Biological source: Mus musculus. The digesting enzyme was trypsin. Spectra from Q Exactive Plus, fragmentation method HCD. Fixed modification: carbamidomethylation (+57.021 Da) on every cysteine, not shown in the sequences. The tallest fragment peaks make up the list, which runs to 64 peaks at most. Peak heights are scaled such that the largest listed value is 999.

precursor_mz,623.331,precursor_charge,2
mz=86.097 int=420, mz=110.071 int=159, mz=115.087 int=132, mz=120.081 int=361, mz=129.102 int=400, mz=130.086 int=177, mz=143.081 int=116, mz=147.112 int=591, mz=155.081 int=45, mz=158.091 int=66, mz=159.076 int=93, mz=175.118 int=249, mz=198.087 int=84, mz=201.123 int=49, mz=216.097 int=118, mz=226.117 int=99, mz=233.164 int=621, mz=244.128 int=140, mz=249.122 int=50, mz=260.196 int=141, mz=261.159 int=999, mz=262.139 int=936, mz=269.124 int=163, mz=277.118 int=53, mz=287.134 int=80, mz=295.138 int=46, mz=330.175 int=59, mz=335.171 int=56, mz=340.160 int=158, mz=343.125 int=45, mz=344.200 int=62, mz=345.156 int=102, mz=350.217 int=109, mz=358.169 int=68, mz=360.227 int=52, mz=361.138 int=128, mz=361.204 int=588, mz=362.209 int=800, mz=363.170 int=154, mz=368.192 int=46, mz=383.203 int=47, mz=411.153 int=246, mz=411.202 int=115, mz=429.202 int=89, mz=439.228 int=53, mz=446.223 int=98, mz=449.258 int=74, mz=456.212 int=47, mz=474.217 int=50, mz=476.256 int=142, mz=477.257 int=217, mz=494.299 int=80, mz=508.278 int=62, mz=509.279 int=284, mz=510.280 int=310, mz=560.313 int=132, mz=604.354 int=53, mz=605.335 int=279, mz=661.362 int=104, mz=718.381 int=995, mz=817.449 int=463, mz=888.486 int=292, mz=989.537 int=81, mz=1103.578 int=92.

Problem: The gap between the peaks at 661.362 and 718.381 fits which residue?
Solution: The gap amounts to 57.019; the matching residue is glycine (G) at residue mass 57.021.

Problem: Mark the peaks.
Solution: {"175.118": "y(1) +R", "560.313": "y(5)", "661.362": "y(6) +T", "718.381": "y(7) +G", "817.449": "y(8) +V", "888.486": "y(9) +A", "989.537": "y(10) +T", "1103.578": "y(12) +GG", "143.081": "b(2) +AA", "358.169": "b(5) +GGT", "158.091": "y(1)-17", "340.160": "b(5)-18", "115.087": "a(2)", "330.175": "a(5)", "198.087": "internal GGT-18", "216.097": "internal GGT", "287.134": "internal AGGT", "86.097": "imm L/I"}

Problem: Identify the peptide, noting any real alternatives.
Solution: AAGGTAVGTGLNTR
Conf.: 99%
Next best: -

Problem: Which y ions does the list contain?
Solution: y1, y5, y6, y7, y8, y9, y10 and y12.

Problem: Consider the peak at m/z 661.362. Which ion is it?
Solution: m/z 661.362, ion y(6), the last 6 residues (TGLNTR), charge 1+.

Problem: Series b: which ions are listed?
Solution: b2 and b5.

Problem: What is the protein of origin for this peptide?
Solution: Fumarate hydratase, mitochondrial (Fh, P97807), residues 270 to 283.